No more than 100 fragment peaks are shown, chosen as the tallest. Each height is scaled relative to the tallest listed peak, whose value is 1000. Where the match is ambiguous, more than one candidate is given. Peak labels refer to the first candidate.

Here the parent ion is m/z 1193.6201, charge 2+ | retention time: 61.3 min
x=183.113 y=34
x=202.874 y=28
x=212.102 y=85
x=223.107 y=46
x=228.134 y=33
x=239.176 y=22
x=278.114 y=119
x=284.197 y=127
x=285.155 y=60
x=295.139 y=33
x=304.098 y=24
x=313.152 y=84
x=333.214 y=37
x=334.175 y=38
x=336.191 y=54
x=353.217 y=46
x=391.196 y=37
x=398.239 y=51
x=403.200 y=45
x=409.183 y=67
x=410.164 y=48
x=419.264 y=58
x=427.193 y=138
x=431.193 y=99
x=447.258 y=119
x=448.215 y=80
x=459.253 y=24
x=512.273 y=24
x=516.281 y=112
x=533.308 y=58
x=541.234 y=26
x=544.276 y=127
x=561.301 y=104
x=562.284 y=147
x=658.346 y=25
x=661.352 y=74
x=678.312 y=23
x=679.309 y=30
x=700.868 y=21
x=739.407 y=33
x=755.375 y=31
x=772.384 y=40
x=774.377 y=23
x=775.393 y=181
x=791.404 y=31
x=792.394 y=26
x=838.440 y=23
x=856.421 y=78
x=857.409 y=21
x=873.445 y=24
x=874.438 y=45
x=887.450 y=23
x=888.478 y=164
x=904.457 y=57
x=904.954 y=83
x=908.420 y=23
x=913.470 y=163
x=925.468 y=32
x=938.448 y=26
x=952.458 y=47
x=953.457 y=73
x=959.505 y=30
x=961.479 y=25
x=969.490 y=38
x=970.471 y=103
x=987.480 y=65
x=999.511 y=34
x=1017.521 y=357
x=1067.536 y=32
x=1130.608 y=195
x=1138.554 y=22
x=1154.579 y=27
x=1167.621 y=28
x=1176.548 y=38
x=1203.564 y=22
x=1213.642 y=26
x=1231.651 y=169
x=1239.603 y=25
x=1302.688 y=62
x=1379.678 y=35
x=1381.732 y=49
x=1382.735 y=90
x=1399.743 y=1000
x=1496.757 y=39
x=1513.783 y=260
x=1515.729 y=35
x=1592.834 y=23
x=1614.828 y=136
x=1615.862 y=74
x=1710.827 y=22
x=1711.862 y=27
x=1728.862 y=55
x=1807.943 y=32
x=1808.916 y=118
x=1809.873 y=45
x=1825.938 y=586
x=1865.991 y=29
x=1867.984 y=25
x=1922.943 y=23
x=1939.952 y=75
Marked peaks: 333.214 = y3 +SVK, 562.284 = y5 +DN, 661.352 = y6 +V, 775.393 = y7 +N, 888.478 = y8 +L, 1017.521 = y9 +E, 1130.608 = y10 +I, 1231.651 = y11 +T, 1302.688 = y12 +A, 1399.743 = y13 +P, 1513.783 = y14 +N, 1614.828 = y15 +T, 1728.862 = y16 +N, 1825.938 = y17 +P, 913.470 = y17^2, 970.471 = y18^2 +N, 284.197 = b3 +LGI, 447.258 = b4 +Y, 561.301 = b5 +N, 658.346 = b6 +P, 772.384 = b7 +N, 873.445 = b8 +T, 987.480 = b9 +N, 1939.952 = b18, 999.511 = y9-H2O, 1213.642 = y11-H2O, 1381.732 = y13-H2O, 1382.735 = y13-NH3, 1496.757 = y14-NH3, 1711.862 = y16-NH3, 1808.916 = y17-NH3, 904.457 = y17-H2O^2, 904.954 = y17-NH3^2, 961.479 = y18-H2O^2, 544.276 = b5-NH3, 755.375 = b7-NH3, 856.421 = b8-NH3, 969.490 = b9-H2O, 1067.536 = b10-NH3, 1138.554 = b11-NH3, 1239.603 = b12-NH3, 1807.943 = b17-NH3, 1922.943 = b18-NH3, 419.264 = a4, 533.308 = a5, 212.102 = internal NP, 228.134 = internal LN, 278.114 = internal YN, 295.139 = internal PNT-H2O, 313.152 = internal PNT, 334.175 = internal GIY, 391.196 = internal IYN, 427.193 = internal NPNT, 448.215 = internal GIYN, 512.273 = internal PATIE
Proposed sequence: LGIYNPNTNPATIELNVDNSVK, probability 0.99
PTMs: none | Molecular formula: C104H168N28O36 | Monoisotopic mass: 2385.2176 Da | Precursor mass error: +3.4 ppm | Intensity explained: 78% | Bond coverage: 17 of 21 | Neutral mass: 2385.226 Da | Residues the ladder does not order: L1-I3, S20-K22

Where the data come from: Sampled organism(s): Maribacter sp. MAR_2009_72. Cells pelleted, bead-beating lysis, short SDS-PAGE run, in-gel trypsin digestion, C18 desalting; EASY-nLC 1200 with self-packed C18 column, 85 min gradient, Q Exactive HF data-dependent top 15 acquisition, label-free quantification. The protease here was trypsin. Instrument = Q Exactive HF; fragmentation = HCD.